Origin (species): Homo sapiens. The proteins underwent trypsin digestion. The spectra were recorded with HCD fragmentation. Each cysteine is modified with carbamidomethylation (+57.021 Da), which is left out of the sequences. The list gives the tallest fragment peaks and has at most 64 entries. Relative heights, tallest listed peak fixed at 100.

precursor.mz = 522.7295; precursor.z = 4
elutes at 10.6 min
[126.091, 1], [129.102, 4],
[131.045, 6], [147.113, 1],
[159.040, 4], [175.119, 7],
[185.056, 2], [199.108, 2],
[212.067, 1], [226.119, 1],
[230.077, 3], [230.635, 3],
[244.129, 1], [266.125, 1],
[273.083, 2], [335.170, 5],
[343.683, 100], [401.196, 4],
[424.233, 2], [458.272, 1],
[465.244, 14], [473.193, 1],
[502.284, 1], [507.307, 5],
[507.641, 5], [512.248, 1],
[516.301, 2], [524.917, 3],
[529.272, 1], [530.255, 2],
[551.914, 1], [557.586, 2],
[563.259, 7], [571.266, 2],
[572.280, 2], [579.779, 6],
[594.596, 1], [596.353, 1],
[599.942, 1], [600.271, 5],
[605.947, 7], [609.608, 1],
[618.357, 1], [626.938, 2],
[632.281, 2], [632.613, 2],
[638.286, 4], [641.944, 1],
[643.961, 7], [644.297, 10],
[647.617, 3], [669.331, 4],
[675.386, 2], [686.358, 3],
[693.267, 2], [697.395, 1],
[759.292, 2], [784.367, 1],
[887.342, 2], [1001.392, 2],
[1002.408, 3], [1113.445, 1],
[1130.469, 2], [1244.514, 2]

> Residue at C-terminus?
Arginine, written R.

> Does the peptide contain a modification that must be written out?
Yes. What should be reported: carbamylation on the N-terminus.

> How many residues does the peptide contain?
It has 16 residues.

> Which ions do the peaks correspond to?
175.119 -> y1 +R; 230.635 -> y3²⁺ +RE; 686.358 -> y5 +PE; 343.683 -> y5²⁺; 401.196 -> y6²⁺ +D; 465.244 -> y7²⁺ +K; 579.779 -> y9²⁺ +ND; 644.297 -> y10²⁺ +E; 524.917 -> y12³⁺ +RE; 563.259 -> y13³⁺ +D; 605.947 -> y14³⁺ +Q; 643.961 -> y15³⁺ +N; 159.040 -> b1 +[Carbamyl]-D; 273.083 -> b2 +N; 572.280 -> y4-NH3; 669.331 -> y5-NH3; 335.170 -> y5-NH3²⁺; 784.367 -> y6-NH3; 571.266 -> y9-NH3²⁺; 693.267 -> b11-NH3²⁺; 131.045 -> a1; 230.077 -> ND internal; 244.129 -> DK internal; 512.248 -> PERE internal

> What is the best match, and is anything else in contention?
[Carbamyl]-DNQDREENDKDPERER
ID confidence: 99%

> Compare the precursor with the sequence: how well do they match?
The m/z should be 522.7298 in theory, so the error is -0.5 ppm.

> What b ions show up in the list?
b1 and b2.

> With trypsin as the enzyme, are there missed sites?
The chain stayed uncut after R5, K10 and R14, which makes 3.

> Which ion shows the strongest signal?
m/z 343.683 is identified as y5²⁺, representing the last 5 residues (PERER), charge 2+.